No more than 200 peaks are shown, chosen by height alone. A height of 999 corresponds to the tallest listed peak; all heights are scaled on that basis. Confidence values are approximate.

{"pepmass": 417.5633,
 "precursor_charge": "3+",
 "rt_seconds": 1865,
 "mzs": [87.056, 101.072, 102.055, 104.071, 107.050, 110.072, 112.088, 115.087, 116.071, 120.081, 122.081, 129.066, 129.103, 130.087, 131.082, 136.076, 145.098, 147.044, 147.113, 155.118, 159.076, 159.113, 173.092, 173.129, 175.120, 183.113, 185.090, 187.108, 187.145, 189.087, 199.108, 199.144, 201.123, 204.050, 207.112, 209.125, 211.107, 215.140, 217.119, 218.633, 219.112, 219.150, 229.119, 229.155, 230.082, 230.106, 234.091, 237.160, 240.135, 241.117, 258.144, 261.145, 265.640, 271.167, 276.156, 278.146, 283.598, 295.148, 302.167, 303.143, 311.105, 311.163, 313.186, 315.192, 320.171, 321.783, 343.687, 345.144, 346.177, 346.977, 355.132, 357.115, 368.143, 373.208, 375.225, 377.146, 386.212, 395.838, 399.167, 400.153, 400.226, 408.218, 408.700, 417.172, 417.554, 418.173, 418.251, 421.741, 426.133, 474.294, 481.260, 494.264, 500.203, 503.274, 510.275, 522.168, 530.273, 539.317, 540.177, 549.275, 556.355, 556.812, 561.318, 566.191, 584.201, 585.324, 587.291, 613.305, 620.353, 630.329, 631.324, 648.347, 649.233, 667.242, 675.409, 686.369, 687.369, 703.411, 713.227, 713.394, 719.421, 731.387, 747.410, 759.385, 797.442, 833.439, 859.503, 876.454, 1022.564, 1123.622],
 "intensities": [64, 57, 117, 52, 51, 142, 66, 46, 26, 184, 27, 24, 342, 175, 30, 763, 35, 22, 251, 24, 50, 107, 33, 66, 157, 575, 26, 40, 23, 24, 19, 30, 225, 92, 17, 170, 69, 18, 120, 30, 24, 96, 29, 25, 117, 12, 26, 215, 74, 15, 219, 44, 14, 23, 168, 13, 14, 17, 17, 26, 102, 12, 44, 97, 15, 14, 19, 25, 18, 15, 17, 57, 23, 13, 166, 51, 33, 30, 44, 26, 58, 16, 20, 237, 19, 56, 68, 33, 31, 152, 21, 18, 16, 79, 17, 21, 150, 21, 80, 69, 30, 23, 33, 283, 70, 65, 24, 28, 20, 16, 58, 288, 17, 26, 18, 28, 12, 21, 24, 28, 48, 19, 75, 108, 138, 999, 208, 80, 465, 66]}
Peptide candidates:
#1 EVYRTQVVEK [99%]
Mods: none
Monoisotopic mass: 1249.6667 Da
Matched intensity: 39%
Cleavages seen: 7 of 9
Protein match: Ras GTPase-activating protein 2 (RASA2, Q15283)
Protein positions: 72-81
Precursor neutral mass: 1249.668 Da
Annotation: 101.072 imm(Q), 102.055 a(1), 112.088 imm(R-NH3), 129.103 y(1)-H2O, 130.087 y(1)-NH3, 136.076 imm(Y), 147.113 y(1), 201.123 a(2), 211.107 b(2)-H2O, 229.119 b(2), 258.144 y(2)-H2O, 265.640 b(4)-H2O²⁺, 276.156 y(2), 343.687 y(6)-NH3²⁺, 375.225 y(3), 386.212 int(RTQ), 421.741 y(7)-NH3²⁺, 474.294 y(4), 503.274 y(8)-NH3²⁺, 530.273 b(4)-H2O, 549.275 int(YRTQ), 561.318 y(9)²⁺, 585.324 y(5)-NH3, 631.324 b(5)-H2O, 686.369 y(6)-NH3, 687.369 y(6)-NH3 M+1, 759.385 b(6)-H2O, 859.503 y(7), 876.454 b(7), 1022.564 y(8)

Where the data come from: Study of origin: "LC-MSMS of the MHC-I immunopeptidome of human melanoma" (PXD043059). The sample was prepared from Homo sapiens. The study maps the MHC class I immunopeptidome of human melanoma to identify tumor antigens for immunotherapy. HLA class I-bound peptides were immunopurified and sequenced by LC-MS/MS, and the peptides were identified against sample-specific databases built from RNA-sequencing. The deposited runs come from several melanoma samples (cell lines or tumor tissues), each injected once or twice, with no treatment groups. Experimental condition: extract: MHC class I immunoprecipitated peptides. Enzyme: none (no digestion step). Acquisition was done on orbitrap.